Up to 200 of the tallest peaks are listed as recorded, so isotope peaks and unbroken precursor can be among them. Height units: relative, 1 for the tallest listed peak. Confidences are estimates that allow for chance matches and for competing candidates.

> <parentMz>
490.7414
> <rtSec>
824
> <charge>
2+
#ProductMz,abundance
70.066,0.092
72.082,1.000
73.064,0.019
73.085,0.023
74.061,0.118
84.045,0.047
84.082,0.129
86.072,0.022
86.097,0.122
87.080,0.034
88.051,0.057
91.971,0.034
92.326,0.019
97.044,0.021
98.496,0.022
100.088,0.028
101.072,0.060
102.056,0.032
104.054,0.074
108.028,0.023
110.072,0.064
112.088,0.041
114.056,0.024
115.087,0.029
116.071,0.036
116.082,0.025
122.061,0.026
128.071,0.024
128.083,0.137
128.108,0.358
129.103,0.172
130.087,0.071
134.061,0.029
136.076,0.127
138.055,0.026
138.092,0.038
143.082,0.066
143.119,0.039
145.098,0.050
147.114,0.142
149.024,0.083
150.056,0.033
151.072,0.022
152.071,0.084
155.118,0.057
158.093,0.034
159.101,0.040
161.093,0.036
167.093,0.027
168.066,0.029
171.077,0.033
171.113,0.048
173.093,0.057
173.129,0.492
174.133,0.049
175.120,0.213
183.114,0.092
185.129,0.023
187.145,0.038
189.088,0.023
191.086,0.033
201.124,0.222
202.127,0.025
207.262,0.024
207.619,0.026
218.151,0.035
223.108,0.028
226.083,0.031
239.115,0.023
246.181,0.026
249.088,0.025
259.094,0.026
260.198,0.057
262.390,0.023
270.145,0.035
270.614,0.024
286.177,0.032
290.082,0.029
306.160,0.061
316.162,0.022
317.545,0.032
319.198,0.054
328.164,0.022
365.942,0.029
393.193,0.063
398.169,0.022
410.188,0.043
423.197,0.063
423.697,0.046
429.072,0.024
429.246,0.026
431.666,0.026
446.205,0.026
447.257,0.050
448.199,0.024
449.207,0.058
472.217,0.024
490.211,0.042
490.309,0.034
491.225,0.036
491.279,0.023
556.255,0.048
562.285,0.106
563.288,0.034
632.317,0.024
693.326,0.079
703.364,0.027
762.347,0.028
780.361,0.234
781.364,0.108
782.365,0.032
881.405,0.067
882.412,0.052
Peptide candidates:
* VTSMDQTAK (near certain, 99%)
Elemental formula: C39H69N11O16S
Calculated mass: 979.4644 Da
Backbone bonds with an ion: 8 of 8
From protein: Isoform 2 of Transcriptional enhancer factor TEF-1 (TEAD1, P28347-2)
Position in protein: 96-104
Measured neutral mass: 979.468 Da
What each peak is:
* 147.114 = y1
* 218.151 = y2
* 319.198 = y3
* 447.257 = y4
* 562.285 = y5
* 693.326 = y6
* 780.361 = y7
* 881.405 = y8
* 201.124 = b2
* 129.103 = y1-H2O
* 130.087 = y1-NH3
* 429.246 = y4-H2O
* 762.347 = y7-H2O
* 183.114 = b2-H2O
* 270.145 = b3-H2O
* 173.129 = a2
* 145.098 = int TA-CO
* 161.093 = int TS-CO
* 171.077 = int TS-H2O
* 173.093 = int TA
* 189.088 = int TS
* 72.082 = immonium V
* 74.061 = immonium T
* 84.045 = immonium Q-NH3
* 84.082 = immonium K-NH3
* 101.072 = immonium Q
* 104.054 = immonium M
* 73.085 = immonium V 13C
* 174.133 = a2 13C
* 202.127 = b2 13C
* 563.288 = y5 13C
* 781.364 = y7 13C
* 782.365 = y7 13C2
* 882.412 = y8 13C

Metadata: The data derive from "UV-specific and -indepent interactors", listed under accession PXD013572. Organism: Homo sapiens. Digestion: trypsin. Instrument and fragmentation method: Q Exactive, HCD.